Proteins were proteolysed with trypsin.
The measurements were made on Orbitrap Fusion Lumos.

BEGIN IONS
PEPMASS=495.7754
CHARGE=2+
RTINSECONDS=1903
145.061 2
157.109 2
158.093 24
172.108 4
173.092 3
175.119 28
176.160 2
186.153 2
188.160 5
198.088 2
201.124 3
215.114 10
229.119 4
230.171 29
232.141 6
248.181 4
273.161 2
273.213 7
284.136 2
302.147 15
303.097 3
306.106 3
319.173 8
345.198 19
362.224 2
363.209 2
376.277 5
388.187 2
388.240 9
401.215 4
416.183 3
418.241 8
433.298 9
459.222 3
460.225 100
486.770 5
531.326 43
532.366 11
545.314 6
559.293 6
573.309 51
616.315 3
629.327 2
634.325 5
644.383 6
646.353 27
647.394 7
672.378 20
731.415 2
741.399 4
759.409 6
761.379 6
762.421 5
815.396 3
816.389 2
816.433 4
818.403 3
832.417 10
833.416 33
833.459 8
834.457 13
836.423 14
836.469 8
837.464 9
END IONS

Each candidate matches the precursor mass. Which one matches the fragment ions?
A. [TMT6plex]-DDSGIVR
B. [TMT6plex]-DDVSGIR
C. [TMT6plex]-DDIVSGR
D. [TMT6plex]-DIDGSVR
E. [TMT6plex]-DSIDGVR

Option C. Matched b and y ions: 6 for A, 7 for B, 12 for C, 6 for D and 5 for E.

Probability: 0.99
Matched peaks: 145.061 internal SG | 157.109 y1-H2O | 158.093 y1-NH3 | 175.119 y1 | 201.124 internal DI-CO | 215.114 y2-NH3 | 229.119 internal DI | 230.171 cleaved tag | 232.141 y2 | 302.147 y3-NH3 | 319.173 y3 | 345.198 b1 | 401.215 y4-NH3 | 418.241 y4 | 460.225 b2 | 486.770 prec-H2O++ | 531.326 y5 | 545.314 a3 | 573.309 b3 | 629.327 y6-NH3 | 644.383 a4 | 646.353 y6 | 672.378 b4 | 731.415 a5 | 741.399 b5-H2O | 759.409 b5 | 816.433 b6